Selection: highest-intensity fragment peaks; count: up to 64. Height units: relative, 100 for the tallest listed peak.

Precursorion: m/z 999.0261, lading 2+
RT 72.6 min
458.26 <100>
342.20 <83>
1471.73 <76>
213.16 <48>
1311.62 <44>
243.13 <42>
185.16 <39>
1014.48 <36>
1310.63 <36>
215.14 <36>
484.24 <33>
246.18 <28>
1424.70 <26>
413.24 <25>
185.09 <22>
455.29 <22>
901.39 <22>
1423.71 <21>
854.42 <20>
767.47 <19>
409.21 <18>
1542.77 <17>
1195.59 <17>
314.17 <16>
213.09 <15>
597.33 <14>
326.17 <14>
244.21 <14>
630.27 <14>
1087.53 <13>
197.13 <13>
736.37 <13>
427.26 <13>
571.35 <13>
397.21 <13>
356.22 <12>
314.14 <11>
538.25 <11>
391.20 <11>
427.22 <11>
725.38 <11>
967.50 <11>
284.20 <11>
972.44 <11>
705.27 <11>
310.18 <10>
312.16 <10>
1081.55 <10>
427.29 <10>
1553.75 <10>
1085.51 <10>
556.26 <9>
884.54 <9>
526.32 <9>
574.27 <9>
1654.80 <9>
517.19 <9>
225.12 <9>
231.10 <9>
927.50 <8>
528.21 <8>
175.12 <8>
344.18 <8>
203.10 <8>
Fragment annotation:
a2 185.16
b2 213.16
y2 246.18
int PDV 312.16
int EIA 314.17
int IPD 326.17
b3 342.20
y3-NH3 344.18
int IEI 356.22
int IEIA 427.26
a4 427.29
b4 455.29
y4 458.26
int C[+57.0215]C[+57.0215]PV 517.19
b5 526.32
y5 571.35
int PSSIC[+57.0215]C[+57.0215] 705.27
y13²⁺ 736.37
y7 767.47
y8 927.50
y9 1087.53
y13 1471.73
y14 1542.77
Ranked matches:
1. VIEIAPSSIC[+57.0215]C[+57.0215]PVIPDVK [99%]
Molecular formula: C88H149N21O27S2 | Precursor error: +0.2 ppm | Bond coverage: 10 of 17 | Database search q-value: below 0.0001 | From protein: Prefoldin subunit 3 (EHI_081270, C4M5B2) | Protein positions: 4-21 | Species: Entamoeba histolytica | Measured neutral mass: 1996.038 Da

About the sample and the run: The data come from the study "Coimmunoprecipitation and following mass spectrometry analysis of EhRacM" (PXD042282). Material from Entamoeba histolytica HM-1:IMSS was analysed. The sample: strain: HM-1:IMSS; material: trophozoites; genotype: HA-EhRacM overexpression; treatment: DSP crosslinking; medium: BIS medium; extract: anti-HA co-immunoprecipitation eluate. Peptides were generated by digestion with trypsin. Run on Orbitrap Fusion Lumos.